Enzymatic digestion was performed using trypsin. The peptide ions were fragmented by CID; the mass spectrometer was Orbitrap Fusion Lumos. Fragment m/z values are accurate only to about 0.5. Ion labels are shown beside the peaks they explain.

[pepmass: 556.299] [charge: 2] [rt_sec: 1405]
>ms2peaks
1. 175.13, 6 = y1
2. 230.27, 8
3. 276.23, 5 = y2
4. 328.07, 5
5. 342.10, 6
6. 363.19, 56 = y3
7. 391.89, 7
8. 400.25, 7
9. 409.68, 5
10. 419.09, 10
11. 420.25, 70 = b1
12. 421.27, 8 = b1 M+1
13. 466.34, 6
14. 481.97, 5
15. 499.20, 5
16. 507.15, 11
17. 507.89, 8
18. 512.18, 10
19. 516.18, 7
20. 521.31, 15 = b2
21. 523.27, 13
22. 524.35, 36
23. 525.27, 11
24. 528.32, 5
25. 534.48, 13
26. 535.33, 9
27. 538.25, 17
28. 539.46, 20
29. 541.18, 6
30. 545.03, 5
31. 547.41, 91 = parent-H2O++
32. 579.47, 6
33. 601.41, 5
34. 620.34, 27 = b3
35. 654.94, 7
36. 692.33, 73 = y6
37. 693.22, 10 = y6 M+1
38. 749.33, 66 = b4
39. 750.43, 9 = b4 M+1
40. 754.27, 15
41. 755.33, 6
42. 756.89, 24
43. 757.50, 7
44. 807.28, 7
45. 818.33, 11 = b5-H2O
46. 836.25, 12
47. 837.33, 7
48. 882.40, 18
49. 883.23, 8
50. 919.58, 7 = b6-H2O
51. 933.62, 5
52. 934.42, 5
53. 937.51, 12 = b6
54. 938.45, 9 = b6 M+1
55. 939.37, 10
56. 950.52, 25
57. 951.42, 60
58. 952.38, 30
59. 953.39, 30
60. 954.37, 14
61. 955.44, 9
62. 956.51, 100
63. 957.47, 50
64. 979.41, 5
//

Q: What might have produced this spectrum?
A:
1. (tmtpro)-DTVESTR (very strong)

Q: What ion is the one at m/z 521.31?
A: The identity of the m/z 521.31 peak is b2: the first 2 residues (DT), charge 1+.